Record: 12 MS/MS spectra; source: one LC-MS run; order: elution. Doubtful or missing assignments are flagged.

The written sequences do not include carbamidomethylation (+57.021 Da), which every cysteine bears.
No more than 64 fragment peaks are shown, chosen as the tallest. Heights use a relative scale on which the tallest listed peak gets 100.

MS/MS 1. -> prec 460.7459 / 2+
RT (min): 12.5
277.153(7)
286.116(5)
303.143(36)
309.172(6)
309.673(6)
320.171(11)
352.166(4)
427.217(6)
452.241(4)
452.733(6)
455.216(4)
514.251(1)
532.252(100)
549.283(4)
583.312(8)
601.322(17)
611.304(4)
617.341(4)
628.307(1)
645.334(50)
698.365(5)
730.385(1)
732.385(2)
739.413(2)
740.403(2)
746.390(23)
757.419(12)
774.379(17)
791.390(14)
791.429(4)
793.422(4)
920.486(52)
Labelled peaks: {"601.322": "y5", "757.419": "y6", "320.171": "b2", "532.252": "b4", "645.334": "b5", "774.379": "b6", "583.312": "y5-18", "739.413": "y6-18", "303.143": "b2-17", "628.307": "b5-17", "617.341": "a5", "920.486": "parent", "455.216": "int. PDLE"}
Peptide matches:
1) YRPDLEK | 0.99

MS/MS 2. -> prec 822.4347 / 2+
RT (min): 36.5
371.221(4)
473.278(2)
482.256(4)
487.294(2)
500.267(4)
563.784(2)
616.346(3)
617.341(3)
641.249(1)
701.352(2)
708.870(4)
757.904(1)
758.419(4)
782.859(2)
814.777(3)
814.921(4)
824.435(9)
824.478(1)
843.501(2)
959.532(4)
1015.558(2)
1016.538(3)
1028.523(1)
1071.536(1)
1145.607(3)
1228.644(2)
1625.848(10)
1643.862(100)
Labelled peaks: {"487.294": "y4", "616.346": "y5", "843.501": "y7", "1015.558": "y9", "757.904": "y14^2", "500.267": "b5", "1028.523": "b10", "482.256": "b5-18", "1643.862": "parent"}
Peptide matches:
1) EVAVTEGDKVEAQIR | 0.90

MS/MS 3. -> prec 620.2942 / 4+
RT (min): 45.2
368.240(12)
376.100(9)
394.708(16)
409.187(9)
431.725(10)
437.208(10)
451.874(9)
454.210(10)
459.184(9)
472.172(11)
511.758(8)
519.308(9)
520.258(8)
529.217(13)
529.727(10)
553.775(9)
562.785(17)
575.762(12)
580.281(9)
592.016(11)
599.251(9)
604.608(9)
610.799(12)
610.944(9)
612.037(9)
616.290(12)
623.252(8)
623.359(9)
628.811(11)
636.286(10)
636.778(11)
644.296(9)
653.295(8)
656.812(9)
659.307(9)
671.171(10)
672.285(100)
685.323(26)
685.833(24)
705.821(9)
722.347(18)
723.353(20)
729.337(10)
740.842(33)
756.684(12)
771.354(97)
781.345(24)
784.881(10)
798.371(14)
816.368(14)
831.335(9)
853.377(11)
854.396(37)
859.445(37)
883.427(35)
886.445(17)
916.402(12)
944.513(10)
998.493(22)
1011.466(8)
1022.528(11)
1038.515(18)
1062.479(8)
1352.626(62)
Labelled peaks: {"672.285": "y5", "771.354": "y6", "998.493": "y8", "437.208": "b4", "394.708": "b7^2", "859.445": "b8", "511.758": "b9^2", "1352.626": "b12", "740.842": "b13^2", "854.396": "b15^2", "520.258": "b5-18", "610.799": "b11-17^2", "459.184": "int. TNDQ"}
Peptide matches:
1) GHLETIHAYTNDQNLVDNMHR | 0.90

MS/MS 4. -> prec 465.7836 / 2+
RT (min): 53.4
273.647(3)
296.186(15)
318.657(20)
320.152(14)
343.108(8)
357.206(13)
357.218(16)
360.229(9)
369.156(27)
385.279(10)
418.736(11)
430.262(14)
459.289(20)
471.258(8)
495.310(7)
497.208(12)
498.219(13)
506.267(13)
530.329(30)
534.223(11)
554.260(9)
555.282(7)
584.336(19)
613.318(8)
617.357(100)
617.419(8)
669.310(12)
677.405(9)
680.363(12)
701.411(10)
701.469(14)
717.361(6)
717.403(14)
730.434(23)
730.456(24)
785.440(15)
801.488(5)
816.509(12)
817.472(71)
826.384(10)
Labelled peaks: {"360.229": "y3", "530.329": "y5", "617.357": "y6", "730.456": "y7", "817.472": "y8", "357.218": "y7-17^2"}
Peptide matches:
1) LSLSGINVK | 0.99

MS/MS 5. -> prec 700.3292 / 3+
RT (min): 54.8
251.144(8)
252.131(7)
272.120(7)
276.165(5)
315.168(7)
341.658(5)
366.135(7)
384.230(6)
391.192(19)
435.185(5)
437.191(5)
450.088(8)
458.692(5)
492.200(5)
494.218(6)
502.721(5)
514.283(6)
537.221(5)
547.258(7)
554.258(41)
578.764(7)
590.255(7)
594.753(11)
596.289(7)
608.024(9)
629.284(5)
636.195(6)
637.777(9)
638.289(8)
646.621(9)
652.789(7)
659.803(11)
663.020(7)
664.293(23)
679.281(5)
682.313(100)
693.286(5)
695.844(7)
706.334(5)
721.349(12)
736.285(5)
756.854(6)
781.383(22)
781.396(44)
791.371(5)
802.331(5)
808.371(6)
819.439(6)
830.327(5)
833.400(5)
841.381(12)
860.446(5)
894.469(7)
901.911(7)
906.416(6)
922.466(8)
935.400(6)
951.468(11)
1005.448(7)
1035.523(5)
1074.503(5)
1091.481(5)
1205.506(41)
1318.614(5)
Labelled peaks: {"276.165": "y2", "391.192": "y3", "554.258": "y4", "682.313": "y5", "341.658": "y5^2", "781.383": "y6", "894.469": "y7", "272.120": "b3", "435.185": "b4", "841.381": "b7", "502.721": "b8^2", "1091.481": "b9", "1205.506": "b10", "1318.614": "b11", "659.803": "b11^2", "537.221": "y4-17", "664.293": "y5-18", "1005.448": "y16-18^2", "594.753": "b10-17^2", "315.168": "int. SNL"}
Peptide matches:
1) AEAYYKDYSNLVQYDTR | 0.99

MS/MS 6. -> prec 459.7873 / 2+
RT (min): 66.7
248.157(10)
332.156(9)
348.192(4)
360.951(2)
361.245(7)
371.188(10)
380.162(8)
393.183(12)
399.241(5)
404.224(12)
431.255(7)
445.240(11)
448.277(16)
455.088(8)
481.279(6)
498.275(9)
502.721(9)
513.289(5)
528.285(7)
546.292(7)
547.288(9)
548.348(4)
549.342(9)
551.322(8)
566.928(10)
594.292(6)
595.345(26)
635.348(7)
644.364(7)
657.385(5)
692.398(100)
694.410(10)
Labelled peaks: {"361.245": "y3", "448.277": "y4", "595.345": "y5", "692.398": "y6", "431.255": "y4-17", "348.192": "int. FSL", "546.292": "int. PFSLT"}
Peptide matches:
1) LIPFSLTK | 0.99

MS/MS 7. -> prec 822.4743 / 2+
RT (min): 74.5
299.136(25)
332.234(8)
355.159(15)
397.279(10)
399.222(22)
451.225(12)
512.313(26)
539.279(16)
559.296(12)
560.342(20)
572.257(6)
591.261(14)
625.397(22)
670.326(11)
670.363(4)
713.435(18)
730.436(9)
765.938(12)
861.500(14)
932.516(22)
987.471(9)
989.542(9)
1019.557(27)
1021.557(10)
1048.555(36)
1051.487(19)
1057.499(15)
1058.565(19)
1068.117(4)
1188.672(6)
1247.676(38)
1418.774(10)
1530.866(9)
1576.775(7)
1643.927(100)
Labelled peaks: {"332.234": "y3", "560.342": "y5", "861.500": "y8", "932.516": "y9", "1019.557": "y10", "1247.676": "y12", "1530.866": "y15", "765.938": "y15^2", "397.279": "b4", "512.313": "b5", "625.397": "b6"}
Peptide matches:
1) IIGLDISAGMLEVGKK | 0.99

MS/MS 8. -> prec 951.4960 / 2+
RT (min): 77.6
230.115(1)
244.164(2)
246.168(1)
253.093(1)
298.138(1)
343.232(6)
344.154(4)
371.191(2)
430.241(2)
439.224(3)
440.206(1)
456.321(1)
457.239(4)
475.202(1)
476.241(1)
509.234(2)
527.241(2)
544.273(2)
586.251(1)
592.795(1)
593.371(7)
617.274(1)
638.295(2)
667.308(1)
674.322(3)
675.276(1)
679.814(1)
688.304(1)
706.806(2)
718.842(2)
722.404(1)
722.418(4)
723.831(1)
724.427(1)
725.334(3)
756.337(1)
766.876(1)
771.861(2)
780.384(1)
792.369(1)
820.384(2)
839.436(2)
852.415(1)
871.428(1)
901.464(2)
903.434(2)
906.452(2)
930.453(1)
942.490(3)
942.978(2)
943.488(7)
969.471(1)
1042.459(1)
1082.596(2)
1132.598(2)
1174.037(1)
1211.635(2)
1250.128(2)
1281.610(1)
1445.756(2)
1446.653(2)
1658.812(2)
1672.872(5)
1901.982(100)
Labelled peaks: {"244.164": "y2", "343.232": "y3", "456.321": "y4", "593.371": "y5", "722.418": "y6", "1082.596": "y9", "1211.635": "y10", "1445.756": "y12", "1672.872": "y14", "230.115": "b2", "344.154": "b3", "457.239": "b4", "544.273": "b5", "820.384": "b7", "1446.653": "b12", "723.831": "b12^2", "780.384": "b13^2", "1658.812": "b14", "439.224": "b4-18", "440.206": "b4-17", "527.241": "b5-17", "674.322": "b6-17", "771.861": "b13-17^2", "942.490": "parent-18^2", "942.978": "parent-17^2"}
Peptide matches:
1) TQNLSFENFVEHIVPK | 0.99

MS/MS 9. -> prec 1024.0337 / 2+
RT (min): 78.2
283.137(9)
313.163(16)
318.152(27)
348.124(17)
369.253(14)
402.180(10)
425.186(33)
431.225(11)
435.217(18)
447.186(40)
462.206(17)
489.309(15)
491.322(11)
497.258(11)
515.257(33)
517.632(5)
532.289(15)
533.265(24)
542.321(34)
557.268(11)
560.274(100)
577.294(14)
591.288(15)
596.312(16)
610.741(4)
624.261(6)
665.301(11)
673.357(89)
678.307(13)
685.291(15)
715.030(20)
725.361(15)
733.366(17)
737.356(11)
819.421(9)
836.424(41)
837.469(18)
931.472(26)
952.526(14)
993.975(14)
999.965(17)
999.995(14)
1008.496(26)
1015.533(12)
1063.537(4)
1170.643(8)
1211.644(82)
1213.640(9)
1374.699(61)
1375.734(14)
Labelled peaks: {"837.469": "y7", "1211.644": "y10", "1374.699": "y11", "560.274": "b5", "673.357": "b6", "836.424": "b7", "1015.533": "parent-17^2", "348.124": "int. ESM", "447.186": "int. ESMV"}
Peptide matches:
1) IESMVIYPYNTSTIFLR | 0.90

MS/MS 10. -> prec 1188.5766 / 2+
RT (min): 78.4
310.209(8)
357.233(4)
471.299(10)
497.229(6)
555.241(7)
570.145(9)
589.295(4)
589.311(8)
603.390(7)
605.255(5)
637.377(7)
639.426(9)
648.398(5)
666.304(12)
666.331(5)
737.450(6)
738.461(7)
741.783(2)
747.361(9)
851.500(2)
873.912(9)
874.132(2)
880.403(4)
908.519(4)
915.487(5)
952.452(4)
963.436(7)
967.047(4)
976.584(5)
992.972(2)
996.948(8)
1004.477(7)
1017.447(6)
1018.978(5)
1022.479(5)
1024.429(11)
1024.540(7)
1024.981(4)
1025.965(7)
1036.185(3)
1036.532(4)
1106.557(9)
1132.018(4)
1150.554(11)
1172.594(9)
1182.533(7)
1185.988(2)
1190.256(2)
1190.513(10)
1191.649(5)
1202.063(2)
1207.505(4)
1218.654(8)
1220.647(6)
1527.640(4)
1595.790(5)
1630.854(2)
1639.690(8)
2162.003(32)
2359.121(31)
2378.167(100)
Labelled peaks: {"666.304": "y5", "880.403": "y7", "1639.690": "y13", "1024.981": "y18^2", "2162.003": "y19", "1132.018": "y20^2", "737.450": "b8", "851.500": "b9", "908.519": "b10", "1218.654": "b12", "1595.790": "b15", "310.209": "b3-18", "648.398": "b7-18"}
Peptide matches:
1) LTLGPAIANGFYYDVDFEDQK | 0.99

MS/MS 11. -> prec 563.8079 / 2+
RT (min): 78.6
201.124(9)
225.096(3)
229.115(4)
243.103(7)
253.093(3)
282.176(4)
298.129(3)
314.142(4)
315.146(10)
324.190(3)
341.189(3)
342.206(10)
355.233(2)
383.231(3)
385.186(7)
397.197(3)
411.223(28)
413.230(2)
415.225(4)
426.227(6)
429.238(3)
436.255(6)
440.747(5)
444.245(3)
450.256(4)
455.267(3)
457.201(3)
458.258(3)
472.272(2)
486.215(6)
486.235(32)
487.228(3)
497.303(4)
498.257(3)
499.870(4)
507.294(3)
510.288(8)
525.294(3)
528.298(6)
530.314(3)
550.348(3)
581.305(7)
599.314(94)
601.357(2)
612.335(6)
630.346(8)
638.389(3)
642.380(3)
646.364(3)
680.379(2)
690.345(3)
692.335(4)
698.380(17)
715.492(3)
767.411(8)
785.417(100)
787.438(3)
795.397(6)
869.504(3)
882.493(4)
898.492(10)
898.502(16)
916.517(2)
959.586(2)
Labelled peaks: {"785.417": "y6", "898.492": "y7", "229.115": "b2", "342.206": "b3", "498.257": "y8-18^2", "324.190": "b3-18", "201.124": "a2"}
Peptide matches:
1) IDLKNCHVK | 0.45

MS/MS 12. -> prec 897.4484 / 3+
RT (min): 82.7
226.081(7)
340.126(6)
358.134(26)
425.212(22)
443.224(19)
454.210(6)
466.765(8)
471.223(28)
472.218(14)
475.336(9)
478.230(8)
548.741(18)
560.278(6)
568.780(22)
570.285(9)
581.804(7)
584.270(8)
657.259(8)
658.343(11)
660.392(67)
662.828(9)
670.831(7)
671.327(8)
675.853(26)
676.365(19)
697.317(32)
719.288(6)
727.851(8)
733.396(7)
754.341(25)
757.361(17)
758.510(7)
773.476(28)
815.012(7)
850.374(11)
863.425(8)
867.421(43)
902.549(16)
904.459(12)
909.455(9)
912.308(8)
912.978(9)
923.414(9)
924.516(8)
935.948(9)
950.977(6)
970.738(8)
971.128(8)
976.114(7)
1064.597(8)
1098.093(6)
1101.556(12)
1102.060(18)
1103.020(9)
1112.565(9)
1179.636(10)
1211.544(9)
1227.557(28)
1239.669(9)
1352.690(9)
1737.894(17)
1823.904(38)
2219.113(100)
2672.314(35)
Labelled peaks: {"660.392": "y6", "773.476": "y7", "1064.597": "y9", "1179.636": "y10", "675.853": "y12^2", "1823.904": "y16", "358.134": "b3", "471.223": "b4", "697.317": "b6", "754.341": "b7", "867.421": "b8", "1227.557": "b11", "581.804": "y10-17^2", "1101.556": "y20-18^2", "1102.060": "y20-17^2", "226.081": "b2-18", "340.126": "b3-18", "443.224": "a4"}
Peptide matches:
1) ENNLPEGISCLINGDYQIGELLTK | 0.90

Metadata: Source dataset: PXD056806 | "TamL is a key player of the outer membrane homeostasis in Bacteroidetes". Sample species: Flavobacterium johnsoniae. Outer membrane or OMV proteins digested by FASP with trypsin; nanoLC (C18 Aurora 25 cm, 60 min gradient) on timsTOF Pro with DDA-PASEF. Sample details: medium: CYE medium. Peptides were produced with trypsin as the protease. Spectra from timsTOF Pro.